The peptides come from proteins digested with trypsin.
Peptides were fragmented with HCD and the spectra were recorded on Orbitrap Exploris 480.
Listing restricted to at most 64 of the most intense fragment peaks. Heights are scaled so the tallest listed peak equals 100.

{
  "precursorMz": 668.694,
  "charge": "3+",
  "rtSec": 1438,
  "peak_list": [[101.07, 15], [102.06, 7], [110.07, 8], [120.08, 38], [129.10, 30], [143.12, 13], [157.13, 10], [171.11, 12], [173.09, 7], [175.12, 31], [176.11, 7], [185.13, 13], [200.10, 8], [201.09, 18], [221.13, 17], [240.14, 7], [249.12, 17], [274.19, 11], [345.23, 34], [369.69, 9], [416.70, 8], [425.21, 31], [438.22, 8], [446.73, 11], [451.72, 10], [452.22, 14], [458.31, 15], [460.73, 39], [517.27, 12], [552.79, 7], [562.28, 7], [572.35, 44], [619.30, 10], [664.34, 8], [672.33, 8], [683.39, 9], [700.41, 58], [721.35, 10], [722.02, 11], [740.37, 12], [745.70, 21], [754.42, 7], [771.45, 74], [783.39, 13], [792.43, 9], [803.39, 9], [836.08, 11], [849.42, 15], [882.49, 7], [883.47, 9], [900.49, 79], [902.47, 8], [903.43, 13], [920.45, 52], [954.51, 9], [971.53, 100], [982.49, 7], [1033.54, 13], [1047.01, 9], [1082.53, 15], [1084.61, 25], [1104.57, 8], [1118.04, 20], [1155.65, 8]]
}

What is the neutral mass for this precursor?
With 1.00728 as the proton mass, (m/z − 1.00728) × 3 = 2003.060 Da.

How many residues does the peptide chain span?
Residues: 18.

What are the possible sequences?
FTEKSQQALAEAQNIAVR
Assignment confidence: 99%

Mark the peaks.
971.53 -> y9+ | 900.49 -> y8+ | 771.45 -> y7+ | 700.41 -> y6+ | 920.45 -> b8+ | 572.35 -> y5+ | 460.73 -> b8++ | 120.08 -> imm F | 345.23 -> y3+ | 175.12 -> y1+ | 425.21 -> b7++ | 1084.61 -> y10+ | 201.09 -> internal AE | 221.13 -> a2+ | 249.12 -> b2+ | 849.42 -> b7+ | 458.31 -> y4+ | 101.07 -> imm Q | 452.22 -> b8-NH3++ | 185.13 -> internal AL | 143.12 -> internal AV-CO | 1033.54 -> b9+ | 903.43 -> b8-NH3+ | 517.27 -> b9++ | 171.11 -> internal AV | 274.19 -> y2+ | 721.35 -> b6+ | 157.13 -> internal AL-CO | 451.72 -> b8-H2O++ | 683.39 -> y6-NH3+ | 954.51 -> y9-NH3+ | 883.47 -> y8-NH3+ | 1155.65 -> y11+ | 416.70 -> b7-NH3++ | 1104.57 -> b10+ | 200.10 -> internal QA | 882.49 -> y8-H2O+ | 173.09 -> internal AE-CO | 552.79 -> b10++ | 102.06 -> imm E | 754.42 -> y7-NH3+